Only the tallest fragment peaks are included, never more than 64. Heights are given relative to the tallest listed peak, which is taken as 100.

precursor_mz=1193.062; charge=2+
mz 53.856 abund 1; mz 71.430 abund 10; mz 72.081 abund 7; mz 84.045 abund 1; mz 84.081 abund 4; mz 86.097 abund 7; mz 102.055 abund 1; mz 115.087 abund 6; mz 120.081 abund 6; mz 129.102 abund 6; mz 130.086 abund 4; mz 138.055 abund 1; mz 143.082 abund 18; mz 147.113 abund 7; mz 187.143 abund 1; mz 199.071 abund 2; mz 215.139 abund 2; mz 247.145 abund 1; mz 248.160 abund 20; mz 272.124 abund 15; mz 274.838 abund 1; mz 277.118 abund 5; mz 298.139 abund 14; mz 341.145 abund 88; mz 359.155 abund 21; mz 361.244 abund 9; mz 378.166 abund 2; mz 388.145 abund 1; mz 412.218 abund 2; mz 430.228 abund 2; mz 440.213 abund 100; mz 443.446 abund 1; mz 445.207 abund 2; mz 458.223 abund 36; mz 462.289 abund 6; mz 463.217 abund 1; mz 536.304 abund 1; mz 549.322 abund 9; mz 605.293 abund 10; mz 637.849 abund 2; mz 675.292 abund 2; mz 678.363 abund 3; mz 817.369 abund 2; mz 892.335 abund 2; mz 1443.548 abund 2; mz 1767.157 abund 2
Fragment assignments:
y1 +K 147.113
y2 +T 248.160
y3 +L 361.244
y4 +T 462.289
y5 +S 549.322
y6 +E 678.363
b1 +(carb)-V 143.082
b2 +E 272.124
b3 +S 359.155
b4 +V 458.223
b5 +F 605.293
y1-H2O 129.102
y1-NH3 130.086
b3-H2O 341.145
b4-H2O 440.213
b7-H2O 817.369
a1 115.087
a4 430.228
int TL-CO 187.143
int TL 215.139
int VF 247.145
int FE 277.118
int FET 378.166
int ESVF 463.217
Imm-V 72.081
Imm-E-H2O 84.045
Imm-K-NH3 84.081
Imm-L/I 86.097
Imm-E 102.055
Imm-F 120.081
Hits:
#1 (carb)-VESVFETLVEDSAEEESTLTK (90%)
Modified residues: carbamylation on the N-terminus | Chemical formula: C101H161N23O43 | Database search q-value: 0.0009 | From protein: Hypoxia up-regulated protein 1 (HYOU1, Q9Y4L1) | Protein positions: 556-576 | Neutral mass: 2384.109 Da | Residues the ladder does not order: E6-E15

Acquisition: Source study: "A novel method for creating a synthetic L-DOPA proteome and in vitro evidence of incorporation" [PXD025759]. This sample is of Homo sapiens origin. Sample details: strain: SH-SY5Y; material: cell lysate tryptic digest (pooled, untreated cells); treatment: tyrosinase conversion; dose: tyrosinase:peptide 10:1. Peptides were produced with trypsin as the protease. These spectra were measured on Q Exactive.